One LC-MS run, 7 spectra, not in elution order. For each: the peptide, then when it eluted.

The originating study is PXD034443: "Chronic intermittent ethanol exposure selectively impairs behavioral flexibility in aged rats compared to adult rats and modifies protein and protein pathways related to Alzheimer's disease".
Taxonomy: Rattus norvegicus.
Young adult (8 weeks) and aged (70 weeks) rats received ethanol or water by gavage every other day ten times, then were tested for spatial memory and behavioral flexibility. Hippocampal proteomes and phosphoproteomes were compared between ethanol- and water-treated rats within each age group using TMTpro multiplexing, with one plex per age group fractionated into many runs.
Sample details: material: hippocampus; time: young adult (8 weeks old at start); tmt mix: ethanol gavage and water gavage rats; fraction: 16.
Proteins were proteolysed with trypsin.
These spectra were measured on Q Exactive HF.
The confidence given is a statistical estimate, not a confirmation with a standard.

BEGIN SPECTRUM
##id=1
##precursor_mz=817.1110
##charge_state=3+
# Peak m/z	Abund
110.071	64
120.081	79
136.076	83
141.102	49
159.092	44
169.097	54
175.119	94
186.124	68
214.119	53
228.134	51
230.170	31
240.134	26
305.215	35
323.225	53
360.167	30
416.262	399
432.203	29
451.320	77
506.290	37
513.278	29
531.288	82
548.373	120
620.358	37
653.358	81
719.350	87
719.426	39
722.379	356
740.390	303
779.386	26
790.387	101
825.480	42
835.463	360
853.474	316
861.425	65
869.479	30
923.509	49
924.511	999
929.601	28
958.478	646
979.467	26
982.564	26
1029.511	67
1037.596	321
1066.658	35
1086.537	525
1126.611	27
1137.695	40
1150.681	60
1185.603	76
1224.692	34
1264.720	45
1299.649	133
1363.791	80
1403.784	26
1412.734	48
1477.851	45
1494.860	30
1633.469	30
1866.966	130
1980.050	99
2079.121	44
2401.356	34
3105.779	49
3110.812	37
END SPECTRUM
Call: [+304.2071]-SNFSLAILNVGAPAAGMN[+0.9840]AAVR
Assignment confidence: near certain, 99%
What each peak is:
mz,ion
924.511,b6
958.478,y10
1086.537,y12
416.262,y4
835.463,b5-H2O
722.379,b4-H2O
1037.596,b7
853.474,b5
740.390,b4
1299.649,y14
790.387,y8
175.119,y1
719.350,y7
531.288,y5
653.358,b3
1363.791,b10
120.081,Imm-F
1185.603,y13
186.124,int. NV-CO
1029.511,y11
861.425,y9
1150.681,b8
169.097,int. AP
214.119,int. NV
228.134,int. LN
141.102,int. AP-CO
1412.734,y15
1264.720,b9
825.480,a5
506.290,b2
305.215,intact tag
1403.784,b11-NH3
240.134,int. APA
RT (min): 94.7

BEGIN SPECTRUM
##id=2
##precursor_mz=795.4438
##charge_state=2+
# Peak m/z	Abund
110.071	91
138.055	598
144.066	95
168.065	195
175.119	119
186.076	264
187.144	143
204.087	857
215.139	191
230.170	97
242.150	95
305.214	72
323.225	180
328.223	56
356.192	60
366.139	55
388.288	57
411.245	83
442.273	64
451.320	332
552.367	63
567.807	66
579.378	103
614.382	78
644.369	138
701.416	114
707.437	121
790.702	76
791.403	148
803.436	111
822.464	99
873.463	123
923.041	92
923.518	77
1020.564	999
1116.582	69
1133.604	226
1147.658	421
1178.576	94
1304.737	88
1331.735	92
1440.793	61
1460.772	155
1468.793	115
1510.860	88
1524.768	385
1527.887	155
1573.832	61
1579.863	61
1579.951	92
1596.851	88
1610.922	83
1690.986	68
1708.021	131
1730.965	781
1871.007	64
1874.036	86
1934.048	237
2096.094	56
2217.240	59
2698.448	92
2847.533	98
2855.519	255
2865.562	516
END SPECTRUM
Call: TIIQNPTDQQK[+304.2071]
Assignment confidence: near certain, 99%
What each peak is:
mz,ion
1020.564,y6
451.320,y1
215.139,b2
187.144,a2
707.437,y3
579.378,y2
822.464,y4
923.518,y5
305.214,intact tag
567.807,y7 2+
356.192,int. IQN
328.223,b3
RT (min): 37.5

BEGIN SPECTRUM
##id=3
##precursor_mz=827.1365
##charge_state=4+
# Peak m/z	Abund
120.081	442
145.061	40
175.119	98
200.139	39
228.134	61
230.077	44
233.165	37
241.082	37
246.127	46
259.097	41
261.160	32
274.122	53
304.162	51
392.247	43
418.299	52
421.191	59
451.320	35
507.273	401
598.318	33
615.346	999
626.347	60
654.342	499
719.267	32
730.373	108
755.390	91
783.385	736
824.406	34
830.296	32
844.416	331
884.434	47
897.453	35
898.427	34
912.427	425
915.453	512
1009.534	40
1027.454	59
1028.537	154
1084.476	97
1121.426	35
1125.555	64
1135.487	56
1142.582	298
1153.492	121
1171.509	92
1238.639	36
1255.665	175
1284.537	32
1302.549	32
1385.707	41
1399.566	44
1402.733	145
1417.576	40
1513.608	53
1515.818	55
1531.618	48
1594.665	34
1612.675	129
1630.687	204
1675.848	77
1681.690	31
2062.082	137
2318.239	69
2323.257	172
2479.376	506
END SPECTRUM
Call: [+304.2071]-SDFEEN[+0.9840]GSMDNVC[+57.0215]LFLNLANDPTIER
Assignment confidence: near certain, 99%
What each peak is:
mz,ion
615.346,y5
783.385,b4
915.453,y8
654.342,b3
120.081,Imm-F
912.427,b5
507.273,b2
844.416,y7
1142.582,y10
1630.687,b12
1255.665,y11
1028.537,y9
1402.733,y12
1612.675,b12-H2O
1153.492,b8-H2O
730.373,y6
175.119,y1
1084.476,b7
1171.509,b8
755.390,a4
1675.848,y14
1125.555,y10-NH3
228.134,int. LN
626.347,a3
421.191,int. C[+57.0215]LF
1027.454,b6
1515.818,y13
1513.608,b11-H2O
274.122,int. C[+57.0215]L
304.162,y2
1531.618,b11
884.434,a5
246.127,int. C[+57.0215]L-CO
1399.566,b10-H2O
230.077,int. DN
392.247,b1
1385.707,y12-NH3
1417.576,b10
145.061,int. GS
200.139,int. LN-CO
233.165,int. LF-CO
1238.639,y11-NH3
898.427,y8-NH3
598.318,y5-NH3
1284.537,b9-H2O
1302.549,b9
261.160,int. LF
RT (min): 101.2

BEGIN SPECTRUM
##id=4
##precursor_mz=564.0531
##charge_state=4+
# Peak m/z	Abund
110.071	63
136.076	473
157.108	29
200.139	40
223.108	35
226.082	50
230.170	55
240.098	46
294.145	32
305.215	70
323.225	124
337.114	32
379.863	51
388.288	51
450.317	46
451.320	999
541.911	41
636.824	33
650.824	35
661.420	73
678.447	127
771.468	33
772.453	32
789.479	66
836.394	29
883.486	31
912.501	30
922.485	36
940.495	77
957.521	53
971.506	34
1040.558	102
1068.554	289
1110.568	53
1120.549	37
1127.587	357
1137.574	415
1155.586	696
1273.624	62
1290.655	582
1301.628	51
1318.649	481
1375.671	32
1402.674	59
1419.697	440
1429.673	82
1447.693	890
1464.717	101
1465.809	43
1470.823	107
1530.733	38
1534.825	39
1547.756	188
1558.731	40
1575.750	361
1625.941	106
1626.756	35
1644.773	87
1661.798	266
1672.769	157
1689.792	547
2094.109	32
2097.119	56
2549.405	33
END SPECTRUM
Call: RTPGRPTSSQSYEQNIK[+304.2071]
Assignment confidence: near certain, 99%
What each peak is:
mz,ion
451.320,y1
1447.693,b13
1155.586,b11
1290.655,a12
1689.792,b15
1318.649,b12
136.076,Imm-Y
1419.697,a13
1137.574,b11-H2O
1575.750,b14
1127.587,a11
1068.554,b10
1661.798,a15
1547.756,a14
1672.769,b15-NH3
678.447,y3
1040.558,a10
1429.673,b13-H2O
940.495,b9
661.420,y3-NH3
305.215,intact tag
789.479,y4-NH3
1301.628,b12-NH3
1558.731,b14-NH3
922.485,b9-H2O
650.824,b12-H2O 2+
912.501,a9
836.394,b15-H2O 2+
RT (min): 25.8

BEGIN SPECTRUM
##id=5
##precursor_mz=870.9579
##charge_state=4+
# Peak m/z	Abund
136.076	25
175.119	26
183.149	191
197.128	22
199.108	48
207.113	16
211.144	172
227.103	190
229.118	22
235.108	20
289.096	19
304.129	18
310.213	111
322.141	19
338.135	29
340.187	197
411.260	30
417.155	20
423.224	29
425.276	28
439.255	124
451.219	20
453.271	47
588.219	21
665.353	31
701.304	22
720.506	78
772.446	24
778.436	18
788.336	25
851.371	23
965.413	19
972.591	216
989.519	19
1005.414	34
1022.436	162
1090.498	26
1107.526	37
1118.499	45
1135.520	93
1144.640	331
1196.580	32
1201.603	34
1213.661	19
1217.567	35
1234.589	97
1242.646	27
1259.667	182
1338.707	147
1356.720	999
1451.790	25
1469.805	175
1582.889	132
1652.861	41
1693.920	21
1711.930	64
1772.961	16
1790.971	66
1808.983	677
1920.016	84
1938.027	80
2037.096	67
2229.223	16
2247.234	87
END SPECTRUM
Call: YASIC[+57.0215]QQNGIVPIVEPEILPDGDHDLK[+304.2071]R
Assignment confidence: near certain, 99%
What each peak is:
mz,ion
1356.720,y9
1808.983,y13
1144.640,y7
972.591,y5
340.187,int. PEI
183.149,int. PI-CO
227.103,int. EP
1259.667,y8
1469.805,y10
211.144,int. PI
1022.436,b9
1338.707,y9-H2O
1582.889,y11
439.255,int. PIVE
310.213,int. IVP
1234.589,b11
1135.520,b10
2247.234,y17
1920.016,y14-H2O
1938.027,y14
720.506,y3
2037.096,y15
1790.971,y13-H2O
1711.930,y12
199.108,int. EP-CO
453.271,int. PEIL
1118.499,b10-NH3
1107.526,a10
1217.567,b11-NH3
1005.414,b9-NH3
665.353,int. PIVEPE
1242.646,y8-NH3
175.119,y1
136.076,Imm-Y
1451.790,y10-H2O
851.371,b7
229.118,int. VE
197.128,int. VP
1693.920,y12-H2O
235.108,b2
417.155,int. C[+57.0215]QQ
322.141,b3
289.096,int. C[+57.0215]Q
965.413,b8
304.129,b3-H2O
2229.223,y17-H2O
207.113,a2
RT (min): 78.6

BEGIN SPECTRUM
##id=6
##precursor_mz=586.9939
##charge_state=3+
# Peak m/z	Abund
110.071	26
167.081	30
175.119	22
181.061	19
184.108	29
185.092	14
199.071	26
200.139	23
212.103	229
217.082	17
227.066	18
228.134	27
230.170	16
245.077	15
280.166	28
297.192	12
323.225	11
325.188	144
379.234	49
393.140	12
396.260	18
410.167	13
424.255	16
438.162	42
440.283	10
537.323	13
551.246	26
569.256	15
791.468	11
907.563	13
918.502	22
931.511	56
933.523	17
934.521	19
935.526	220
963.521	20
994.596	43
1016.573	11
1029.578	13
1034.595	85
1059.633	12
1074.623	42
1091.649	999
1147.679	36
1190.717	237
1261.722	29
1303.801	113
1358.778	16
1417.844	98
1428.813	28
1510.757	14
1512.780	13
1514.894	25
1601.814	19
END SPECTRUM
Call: EDPNLVPSVSNK[+304.2071]R
Assignment confidence: near certain, 99%
What each peak is:
mz,ion
1091.649,y7
1190.717,y8
212.103,int. PN
325.188,int. PNL
1303.801,y9
1417.844,y10
994.596,y6
1074.623,y7-NH3
438.162,b4-H2O
167.081,int. PS-H2O
184.108,int. PN-CO
228.134,int. NL
551.246,b5-H2O
1514.894,y11
200.139,int. NL-CO
175.119,y1
227.066,b2-H2O
217.082,a2
424.255,int. PNLV
569.256,b5
245.077,b2
185.092,int. PS
907.563,y5
537.323,y7-H2O 2+
791.468,y4-NH3
RT (min): 39.9

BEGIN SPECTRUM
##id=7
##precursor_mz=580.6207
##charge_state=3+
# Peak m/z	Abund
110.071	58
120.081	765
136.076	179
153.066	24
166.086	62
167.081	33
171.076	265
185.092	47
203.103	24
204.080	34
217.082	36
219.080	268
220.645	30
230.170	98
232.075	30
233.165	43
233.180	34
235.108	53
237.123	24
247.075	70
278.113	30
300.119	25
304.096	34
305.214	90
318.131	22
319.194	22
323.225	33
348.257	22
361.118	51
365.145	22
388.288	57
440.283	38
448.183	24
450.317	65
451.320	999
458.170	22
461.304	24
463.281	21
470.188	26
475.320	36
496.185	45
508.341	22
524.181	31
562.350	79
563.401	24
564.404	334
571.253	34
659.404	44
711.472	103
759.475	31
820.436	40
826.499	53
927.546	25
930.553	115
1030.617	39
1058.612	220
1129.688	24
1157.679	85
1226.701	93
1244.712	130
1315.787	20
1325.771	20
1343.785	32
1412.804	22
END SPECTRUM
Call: DMGGYSTTTDFIK[+304.2071]
Assignment confidence: near certain, 99%
What each peak is:
mz,ion
451.320,y1
120.081,Imm-F
564.404,y2
219.080,a2
136.076,Imm-Y
711.472,y3
305.214,intact tag
247.075,b2
826.499,y4
361.118,b4
185.092,int. TT-H2O
496.185,a5
217.082,int. TD
304.096,b3
524.181,b5
278.113,int. GGY
927.546,y5
300.119,int. TTD-H2O
203.103,int. TT
365.145,int. GGYS
318.131,int. TTD
RT (min): 68.9